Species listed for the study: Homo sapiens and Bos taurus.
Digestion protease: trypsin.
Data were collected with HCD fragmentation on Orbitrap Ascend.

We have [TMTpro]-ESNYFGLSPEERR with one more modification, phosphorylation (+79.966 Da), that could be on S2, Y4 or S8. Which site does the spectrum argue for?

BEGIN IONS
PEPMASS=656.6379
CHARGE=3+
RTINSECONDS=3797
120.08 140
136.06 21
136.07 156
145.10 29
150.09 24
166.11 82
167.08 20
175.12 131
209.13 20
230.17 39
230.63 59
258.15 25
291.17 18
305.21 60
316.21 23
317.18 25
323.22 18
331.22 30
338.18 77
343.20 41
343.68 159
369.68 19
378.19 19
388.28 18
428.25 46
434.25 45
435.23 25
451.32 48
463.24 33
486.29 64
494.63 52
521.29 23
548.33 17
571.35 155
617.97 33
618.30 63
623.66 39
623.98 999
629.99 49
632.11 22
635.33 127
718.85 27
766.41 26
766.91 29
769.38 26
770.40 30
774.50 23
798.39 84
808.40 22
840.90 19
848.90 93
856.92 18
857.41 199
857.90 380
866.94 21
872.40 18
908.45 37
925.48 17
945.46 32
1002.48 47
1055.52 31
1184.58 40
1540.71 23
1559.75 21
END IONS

The modified site is S8, giving [TMTpro]-ESNYFGLS[Phospho]PEERR. Modification at S8 explains b4 at 798.39, b5 at 945.46 and b6 at 1002.48; modification at Y4 does not. There is a fit between b3 at 635.33, b4 at 798.39 and b6 at 1002.48 and S8, and none between b3 at 635.33, b4 at 798.39 and b6 at 1002.48 and S2.

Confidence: very high, 99%
Labelled peaks:
- imm F, 120.08
- imm Y, 136.07
- y2++, 166.11
- y1, 175.12
- y3++, 230.63
- cleaved tag, 305.21
- y2, 331.22
- y5++, 343.68
- y6-H3PO4++, 378.19
- b1, 434.25
- y8-H3PO4++, 463.24
- b2, 521.29
- b3-NH3, 618.30
- p-H3PO4+++, 623.98
- b3, 635.33
- y12-H3PO4++, 718.85
- a4, 770.40
- b4, 798.39
- y8-H3PO4, 925.48
- b5, 945.46
- b6, 1002.48
- b8-H3PO4, 1184.58